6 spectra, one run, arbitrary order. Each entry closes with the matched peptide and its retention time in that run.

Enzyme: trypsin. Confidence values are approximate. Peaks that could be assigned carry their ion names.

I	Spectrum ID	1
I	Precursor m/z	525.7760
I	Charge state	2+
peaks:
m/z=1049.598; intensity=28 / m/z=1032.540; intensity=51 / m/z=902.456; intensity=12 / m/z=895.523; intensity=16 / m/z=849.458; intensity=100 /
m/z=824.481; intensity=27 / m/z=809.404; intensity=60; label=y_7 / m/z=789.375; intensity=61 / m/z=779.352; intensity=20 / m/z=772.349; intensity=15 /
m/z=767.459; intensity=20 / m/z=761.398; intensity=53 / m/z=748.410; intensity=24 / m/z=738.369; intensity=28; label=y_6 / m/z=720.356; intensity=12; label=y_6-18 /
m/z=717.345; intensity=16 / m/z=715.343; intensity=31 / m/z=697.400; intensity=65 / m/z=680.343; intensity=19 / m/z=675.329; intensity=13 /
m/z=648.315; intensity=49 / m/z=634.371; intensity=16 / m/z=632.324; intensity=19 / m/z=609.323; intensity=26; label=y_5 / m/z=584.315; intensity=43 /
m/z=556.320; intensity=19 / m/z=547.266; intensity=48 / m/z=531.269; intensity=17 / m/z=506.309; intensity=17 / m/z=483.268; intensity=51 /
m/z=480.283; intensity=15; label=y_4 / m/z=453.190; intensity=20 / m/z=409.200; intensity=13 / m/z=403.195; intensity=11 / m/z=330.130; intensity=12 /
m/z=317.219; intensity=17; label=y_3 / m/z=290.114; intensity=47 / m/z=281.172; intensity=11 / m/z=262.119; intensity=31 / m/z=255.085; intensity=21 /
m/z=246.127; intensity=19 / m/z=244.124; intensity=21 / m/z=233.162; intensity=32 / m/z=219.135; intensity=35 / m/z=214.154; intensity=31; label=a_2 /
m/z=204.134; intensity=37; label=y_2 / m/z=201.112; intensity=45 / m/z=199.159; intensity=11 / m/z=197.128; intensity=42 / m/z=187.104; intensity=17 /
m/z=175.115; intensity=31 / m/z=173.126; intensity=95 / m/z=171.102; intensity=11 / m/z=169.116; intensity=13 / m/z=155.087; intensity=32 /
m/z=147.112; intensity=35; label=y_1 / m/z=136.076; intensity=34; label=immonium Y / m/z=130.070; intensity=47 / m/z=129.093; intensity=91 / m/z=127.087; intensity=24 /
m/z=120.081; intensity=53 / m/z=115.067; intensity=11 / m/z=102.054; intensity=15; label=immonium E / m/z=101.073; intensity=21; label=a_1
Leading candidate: QIAEEYLGK, probability 99%
Eluted at 15.1 min

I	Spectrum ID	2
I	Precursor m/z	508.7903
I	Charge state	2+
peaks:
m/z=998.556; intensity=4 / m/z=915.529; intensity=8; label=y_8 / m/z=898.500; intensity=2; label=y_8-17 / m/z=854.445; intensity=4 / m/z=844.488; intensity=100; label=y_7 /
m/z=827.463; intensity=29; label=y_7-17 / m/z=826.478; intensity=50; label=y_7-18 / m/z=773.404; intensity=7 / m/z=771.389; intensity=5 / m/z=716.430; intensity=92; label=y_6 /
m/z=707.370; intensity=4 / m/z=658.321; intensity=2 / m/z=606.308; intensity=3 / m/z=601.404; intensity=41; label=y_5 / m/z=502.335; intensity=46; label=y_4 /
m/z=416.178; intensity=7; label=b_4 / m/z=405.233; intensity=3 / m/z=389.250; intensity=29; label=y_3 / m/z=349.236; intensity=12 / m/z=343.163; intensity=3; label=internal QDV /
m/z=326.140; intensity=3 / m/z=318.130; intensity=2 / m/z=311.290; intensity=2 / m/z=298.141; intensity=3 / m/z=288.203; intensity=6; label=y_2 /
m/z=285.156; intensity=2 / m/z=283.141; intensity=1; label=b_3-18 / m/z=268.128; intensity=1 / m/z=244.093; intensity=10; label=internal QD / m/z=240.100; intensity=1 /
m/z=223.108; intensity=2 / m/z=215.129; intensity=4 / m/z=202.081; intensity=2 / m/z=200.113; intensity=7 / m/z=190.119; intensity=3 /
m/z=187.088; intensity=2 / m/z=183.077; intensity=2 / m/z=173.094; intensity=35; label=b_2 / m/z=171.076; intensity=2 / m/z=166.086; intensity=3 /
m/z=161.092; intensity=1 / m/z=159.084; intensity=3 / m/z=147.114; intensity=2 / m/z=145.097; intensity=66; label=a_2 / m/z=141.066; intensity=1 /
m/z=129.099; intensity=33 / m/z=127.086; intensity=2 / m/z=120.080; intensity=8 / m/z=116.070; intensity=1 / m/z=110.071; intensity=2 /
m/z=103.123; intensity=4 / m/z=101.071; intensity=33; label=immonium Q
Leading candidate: TAQDVLTIR, probability 99%
Eluted at 22.7 min

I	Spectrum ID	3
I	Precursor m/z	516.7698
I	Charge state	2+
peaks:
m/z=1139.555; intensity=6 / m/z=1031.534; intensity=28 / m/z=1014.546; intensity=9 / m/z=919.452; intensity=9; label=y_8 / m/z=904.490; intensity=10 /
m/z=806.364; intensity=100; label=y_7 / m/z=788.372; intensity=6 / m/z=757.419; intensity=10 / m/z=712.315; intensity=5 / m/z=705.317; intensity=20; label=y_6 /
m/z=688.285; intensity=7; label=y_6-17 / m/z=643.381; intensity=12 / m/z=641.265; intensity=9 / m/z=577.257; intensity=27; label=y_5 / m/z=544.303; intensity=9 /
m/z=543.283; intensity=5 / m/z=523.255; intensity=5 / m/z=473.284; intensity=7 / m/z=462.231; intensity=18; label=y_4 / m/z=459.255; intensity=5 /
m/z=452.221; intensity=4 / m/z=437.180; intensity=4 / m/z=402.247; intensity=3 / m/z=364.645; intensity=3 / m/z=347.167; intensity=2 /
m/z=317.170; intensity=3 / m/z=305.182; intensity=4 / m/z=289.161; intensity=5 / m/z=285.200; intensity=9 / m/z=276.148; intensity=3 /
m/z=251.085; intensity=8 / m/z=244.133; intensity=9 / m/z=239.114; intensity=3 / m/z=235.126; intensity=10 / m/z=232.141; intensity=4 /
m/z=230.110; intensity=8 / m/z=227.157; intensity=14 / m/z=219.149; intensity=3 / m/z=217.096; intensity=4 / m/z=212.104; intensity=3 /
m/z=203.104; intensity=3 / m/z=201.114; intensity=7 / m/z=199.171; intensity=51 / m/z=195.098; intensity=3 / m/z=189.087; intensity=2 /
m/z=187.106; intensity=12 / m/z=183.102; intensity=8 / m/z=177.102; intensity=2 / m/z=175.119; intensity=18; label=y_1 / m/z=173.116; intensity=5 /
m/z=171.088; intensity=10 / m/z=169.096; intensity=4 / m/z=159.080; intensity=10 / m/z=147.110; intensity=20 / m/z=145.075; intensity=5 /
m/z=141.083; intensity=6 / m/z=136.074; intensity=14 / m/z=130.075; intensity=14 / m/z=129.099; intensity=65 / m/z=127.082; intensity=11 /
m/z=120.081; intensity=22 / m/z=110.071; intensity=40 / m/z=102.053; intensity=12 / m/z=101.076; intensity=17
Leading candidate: LITQDASER, probability 99%
Eluted at 6.0 min

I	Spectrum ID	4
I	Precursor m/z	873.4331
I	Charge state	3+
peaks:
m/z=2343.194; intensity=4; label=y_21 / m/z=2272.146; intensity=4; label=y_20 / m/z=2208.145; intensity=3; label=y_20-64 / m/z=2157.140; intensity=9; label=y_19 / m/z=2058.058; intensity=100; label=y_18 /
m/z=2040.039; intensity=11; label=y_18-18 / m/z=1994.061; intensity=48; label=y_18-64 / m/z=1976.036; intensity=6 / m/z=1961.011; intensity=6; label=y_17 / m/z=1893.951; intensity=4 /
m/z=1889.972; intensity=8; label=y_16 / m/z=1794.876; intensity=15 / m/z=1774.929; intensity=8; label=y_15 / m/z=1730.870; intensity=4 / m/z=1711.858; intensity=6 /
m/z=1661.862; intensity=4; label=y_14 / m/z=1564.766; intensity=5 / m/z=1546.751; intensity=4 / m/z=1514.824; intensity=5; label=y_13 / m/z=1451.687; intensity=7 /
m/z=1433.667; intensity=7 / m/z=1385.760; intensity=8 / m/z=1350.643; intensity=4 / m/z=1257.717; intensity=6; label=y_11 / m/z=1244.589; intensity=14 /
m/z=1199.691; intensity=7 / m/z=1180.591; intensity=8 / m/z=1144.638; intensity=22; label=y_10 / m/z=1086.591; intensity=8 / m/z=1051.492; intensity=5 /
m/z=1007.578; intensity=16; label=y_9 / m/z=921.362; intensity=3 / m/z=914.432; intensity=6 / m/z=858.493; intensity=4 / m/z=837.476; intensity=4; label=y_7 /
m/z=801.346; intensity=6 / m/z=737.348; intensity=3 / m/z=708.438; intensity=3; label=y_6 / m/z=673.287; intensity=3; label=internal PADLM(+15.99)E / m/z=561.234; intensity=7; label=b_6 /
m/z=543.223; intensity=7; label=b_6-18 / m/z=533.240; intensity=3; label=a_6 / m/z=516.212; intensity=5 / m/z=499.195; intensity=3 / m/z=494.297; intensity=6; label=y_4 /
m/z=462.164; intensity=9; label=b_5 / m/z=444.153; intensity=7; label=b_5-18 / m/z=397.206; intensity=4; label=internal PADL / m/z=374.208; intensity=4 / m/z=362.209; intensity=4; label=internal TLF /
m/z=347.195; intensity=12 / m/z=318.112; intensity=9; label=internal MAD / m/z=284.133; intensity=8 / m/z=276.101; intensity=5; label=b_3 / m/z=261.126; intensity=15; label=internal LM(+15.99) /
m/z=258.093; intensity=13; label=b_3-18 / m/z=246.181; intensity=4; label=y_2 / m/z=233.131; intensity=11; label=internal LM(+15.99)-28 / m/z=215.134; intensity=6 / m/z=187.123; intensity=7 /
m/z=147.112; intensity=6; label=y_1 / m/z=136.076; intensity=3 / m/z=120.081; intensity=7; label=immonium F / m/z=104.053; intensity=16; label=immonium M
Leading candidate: GSMADVPADLM(+15.99)EQIHGLETLFTVK, probability 99%
Eluted at 85.2 min

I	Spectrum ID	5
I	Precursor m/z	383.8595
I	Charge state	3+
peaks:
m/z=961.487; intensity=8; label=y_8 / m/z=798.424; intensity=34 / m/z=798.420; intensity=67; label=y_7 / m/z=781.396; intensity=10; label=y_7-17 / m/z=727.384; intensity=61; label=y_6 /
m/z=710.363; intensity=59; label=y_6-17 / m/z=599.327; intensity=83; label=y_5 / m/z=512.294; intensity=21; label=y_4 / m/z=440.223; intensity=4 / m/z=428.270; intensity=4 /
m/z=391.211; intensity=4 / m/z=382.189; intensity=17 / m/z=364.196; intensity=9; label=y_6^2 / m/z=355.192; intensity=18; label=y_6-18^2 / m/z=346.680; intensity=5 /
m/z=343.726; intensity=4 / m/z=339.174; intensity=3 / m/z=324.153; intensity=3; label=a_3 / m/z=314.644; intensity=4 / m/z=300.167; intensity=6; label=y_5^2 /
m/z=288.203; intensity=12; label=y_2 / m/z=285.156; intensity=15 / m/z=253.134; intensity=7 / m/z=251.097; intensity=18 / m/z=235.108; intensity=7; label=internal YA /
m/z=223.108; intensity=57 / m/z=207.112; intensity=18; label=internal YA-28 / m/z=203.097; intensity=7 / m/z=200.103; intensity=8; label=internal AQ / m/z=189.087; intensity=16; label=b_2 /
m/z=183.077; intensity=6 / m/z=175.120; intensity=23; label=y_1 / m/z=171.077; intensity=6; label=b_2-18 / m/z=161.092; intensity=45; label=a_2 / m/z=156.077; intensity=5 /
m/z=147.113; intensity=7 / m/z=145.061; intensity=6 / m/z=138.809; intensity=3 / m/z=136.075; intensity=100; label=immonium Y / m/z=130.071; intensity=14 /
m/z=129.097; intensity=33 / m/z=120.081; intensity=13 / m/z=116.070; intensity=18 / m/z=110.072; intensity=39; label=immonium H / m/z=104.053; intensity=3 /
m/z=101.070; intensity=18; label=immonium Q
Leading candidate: TSYAQSSHIR, probability 99%
Eluted at 4.7 min

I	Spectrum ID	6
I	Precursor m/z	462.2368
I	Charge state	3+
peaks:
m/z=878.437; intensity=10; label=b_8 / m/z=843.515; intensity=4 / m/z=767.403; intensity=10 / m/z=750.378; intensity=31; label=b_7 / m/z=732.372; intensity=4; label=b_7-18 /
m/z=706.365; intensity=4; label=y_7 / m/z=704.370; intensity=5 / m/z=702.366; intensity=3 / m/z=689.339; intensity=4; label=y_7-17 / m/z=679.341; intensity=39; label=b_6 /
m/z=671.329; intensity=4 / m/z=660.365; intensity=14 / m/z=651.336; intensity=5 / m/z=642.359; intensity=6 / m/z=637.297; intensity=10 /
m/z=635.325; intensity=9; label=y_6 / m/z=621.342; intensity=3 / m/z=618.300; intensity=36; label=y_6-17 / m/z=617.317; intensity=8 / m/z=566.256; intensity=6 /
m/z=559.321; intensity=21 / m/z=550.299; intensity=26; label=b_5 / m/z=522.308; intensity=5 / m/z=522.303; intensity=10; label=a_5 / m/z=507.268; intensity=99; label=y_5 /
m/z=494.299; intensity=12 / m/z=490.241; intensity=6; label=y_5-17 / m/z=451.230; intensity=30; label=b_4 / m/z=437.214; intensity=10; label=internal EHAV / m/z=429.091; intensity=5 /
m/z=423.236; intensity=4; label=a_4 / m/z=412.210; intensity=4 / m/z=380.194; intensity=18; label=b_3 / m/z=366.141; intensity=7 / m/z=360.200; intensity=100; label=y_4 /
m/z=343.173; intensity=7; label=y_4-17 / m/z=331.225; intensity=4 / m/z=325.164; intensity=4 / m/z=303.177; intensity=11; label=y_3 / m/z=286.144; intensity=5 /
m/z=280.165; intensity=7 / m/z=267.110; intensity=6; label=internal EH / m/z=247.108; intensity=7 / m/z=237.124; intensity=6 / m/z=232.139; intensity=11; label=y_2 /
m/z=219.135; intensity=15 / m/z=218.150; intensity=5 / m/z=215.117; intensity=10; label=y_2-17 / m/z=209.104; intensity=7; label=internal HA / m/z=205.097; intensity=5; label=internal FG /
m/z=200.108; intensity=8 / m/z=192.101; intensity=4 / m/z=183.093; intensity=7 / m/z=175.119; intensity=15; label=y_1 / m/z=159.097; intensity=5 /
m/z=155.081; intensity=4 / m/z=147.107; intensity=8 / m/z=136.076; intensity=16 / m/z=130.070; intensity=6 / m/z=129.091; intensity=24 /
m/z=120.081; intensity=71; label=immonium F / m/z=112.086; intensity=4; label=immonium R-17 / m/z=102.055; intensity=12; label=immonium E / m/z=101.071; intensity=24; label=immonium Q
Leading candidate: IEHAVEAQFGAGR, probability 99%
Eluted at 8.1 min